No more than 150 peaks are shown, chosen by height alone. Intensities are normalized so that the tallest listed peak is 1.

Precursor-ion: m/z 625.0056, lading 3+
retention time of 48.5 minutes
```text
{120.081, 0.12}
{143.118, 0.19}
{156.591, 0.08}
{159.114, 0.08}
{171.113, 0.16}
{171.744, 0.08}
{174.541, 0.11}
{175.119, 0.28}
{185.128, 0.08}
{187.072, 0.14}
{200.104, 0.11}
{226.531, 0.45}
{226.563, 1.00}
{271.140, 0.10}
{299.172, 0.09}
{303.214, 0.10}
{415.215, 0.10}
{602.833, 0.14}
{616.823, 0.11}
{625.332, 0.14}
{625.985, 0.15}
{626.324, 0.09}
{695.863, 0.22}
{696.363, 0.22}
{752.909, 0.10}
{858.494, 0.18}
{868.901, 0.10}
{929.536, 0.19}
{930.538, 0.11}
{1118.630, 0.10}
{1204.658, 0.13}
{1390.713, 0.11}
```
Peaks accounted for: 175.12 (y1 +R) | 303.21 (y2 +K) | 858.49 (y7) | 929.54 (y8 +A) | 1204.66 (y11 +SST) | 602.83 (y11++) | 1390.71 (y13 +GE) | 695.86 (y13++) | 171.11 (b2 +VA) | 299.17 (b3 +Q) | 143.12 (a2) | 271.14 (int. AQA) | 696.36 (y13++ iso1) | 930.54 (y8 iso1)
Possible peptides:
#1 VAQALGESSTAEEALLKR	highly likely, 90%
Modified residues: none
Molecular formula: C79H137N23O29
Monoisotopic mass: 1871.9953 Da
Intensity explained: 42%
Cleavages seen: 8 of 17
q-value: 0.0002
From protein: Helicase C-terminal domain-containing protein (FOMPIDRAFT_1142996, S8EI76)
Protein positions: 1803-1820

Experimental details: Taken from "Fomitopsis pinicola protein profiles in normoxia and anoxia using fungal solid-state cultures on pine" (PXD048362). The sample is from Fomitopsis pinicola. The digesting enzyme was trypsin. The experiment used Orbitrap Exploris 480 as its mass spectrometer.